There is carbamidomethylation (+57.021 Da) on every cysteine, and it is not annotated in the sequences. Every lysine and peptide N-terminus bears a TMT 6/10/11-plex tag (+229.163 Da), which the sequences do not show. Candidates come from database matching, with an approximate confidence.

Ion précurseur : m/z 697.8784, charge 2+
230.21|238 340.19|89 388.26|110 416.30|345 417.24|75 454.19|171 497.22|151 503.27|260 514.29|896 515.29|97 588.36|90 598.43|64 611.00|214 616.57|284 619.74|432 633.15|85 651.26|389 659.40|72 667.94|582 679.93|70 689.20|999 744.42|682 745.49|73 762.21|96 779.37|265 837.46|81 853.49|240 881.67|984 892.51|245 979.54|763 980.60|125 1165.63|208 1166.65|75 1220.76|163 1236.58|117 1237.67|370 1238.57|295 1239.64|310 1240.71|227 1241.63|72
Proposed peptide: WSIQHPGGQR
Confidence: very high
Molecular formula: C59[13C]4H96N19[15N]O16
Calculated mass: 1393.7418 Da
Precursor error: +0.3 ppm
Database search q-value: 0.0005
Taxon: Homo sapiens
Order not shown by the fragments: G7-Q9
Fragment assignments: 689.20 is parent-H2O(2+), 881.67 is b5, 514.29 is y5, 979.54 is y9, 744.42 is b4, 651.26 is y6, 416.30 is b1, 616.57 is b3, 779.37 is y7, 503.27 is b2, 892.51 is y8, 853.49 is a5, 611.00 is b9(2+), 1220.76 is b9, 497.22 is y5-NH3, 980.60 is y9+i, 388.26 is a1, 515.29 is y5+i, 588.36 is a3, 417.24 is y4, 745.49 is b4+i, 598.43 is b3-H2O

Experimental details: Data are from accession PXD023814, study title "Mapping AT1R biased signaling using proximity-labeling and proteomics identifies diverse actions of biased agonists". Sample from Homo sapiens. The sample: material: cells (streptavidin-enriched proximity-labeled proteins); genotype: doxycycline-inducible AT1R-APEX overexpression; extract: biotin-streptavidin enrichment; method: TMT multiplexed labeling, Orbitrap. Proteins were proteolysed with trypsin. Fragmentation: CID. Low-resolution MS/MS; allow 0.5 m/z on fragment masses.